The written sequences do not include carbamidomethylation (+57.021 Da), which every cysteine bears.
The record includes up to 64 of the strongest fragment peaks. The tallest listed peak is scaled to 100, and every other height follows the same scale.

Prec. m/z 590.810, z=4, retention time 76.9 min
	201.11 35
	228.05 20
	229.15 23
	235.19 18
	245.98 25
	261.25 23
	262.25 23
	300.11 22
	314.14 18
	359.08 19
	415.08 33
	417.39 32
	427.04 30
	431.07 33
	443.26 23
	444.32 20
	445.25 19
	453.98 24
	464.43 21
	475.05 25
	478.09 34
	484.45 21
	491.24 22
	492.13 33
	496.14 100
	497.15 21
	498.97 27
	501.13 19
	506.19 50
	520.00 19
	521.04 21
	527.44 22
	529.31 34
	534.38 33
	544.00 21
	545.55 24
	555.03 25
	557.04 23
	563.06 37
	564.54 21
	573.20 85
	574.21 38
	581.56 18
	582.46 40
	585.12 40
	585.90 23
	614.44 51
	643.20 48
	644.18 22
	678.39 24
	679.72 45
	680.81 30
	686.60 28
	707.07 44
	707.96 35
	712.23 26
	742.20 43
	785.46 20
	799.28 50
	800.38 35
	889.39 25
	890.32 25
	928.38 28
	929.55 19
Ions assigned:
mz,ion
496.14,y4+
799.28,y7+
928.38,y8+
529.31,y9++
614.44,y11++
679.72,y12++
573.20,y15+++
300.11,b3+
889.39,b8+
643.20,y5+ or b6+
742.20,y6+ or b7+
497.15,y4+ iso1
929.55,y8+ iso1
Interpretation: GLEFPVVFLMGLEEGVFPHSR - very strong
Modified residues: none | Chemical formula: C111H166N26O29S | Share of listed intensity explained: 29% | Backbone bonds with an ion: 9 of 20 | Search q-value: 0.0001 | From protein: ATP-dependent DNA helicase PcrA (pcrA, O34580) | Order taken from the database: G1-E3, F4-V6, V7-F8, G11-L12, G15-F17, P18-R21

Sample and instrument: Organism(s): Bacillus subtilis subsp. subtilis NCIB 3610 = ATCC 6051 = DSM 10. Sample conditions: strain: NCIB 3610; material: pellicle biofilm cells; time: 28 h. The enzyme used for digestion was trypsin. The fragments were produced by HCD. Expect fragment mass errors of up to 0.5 m/z.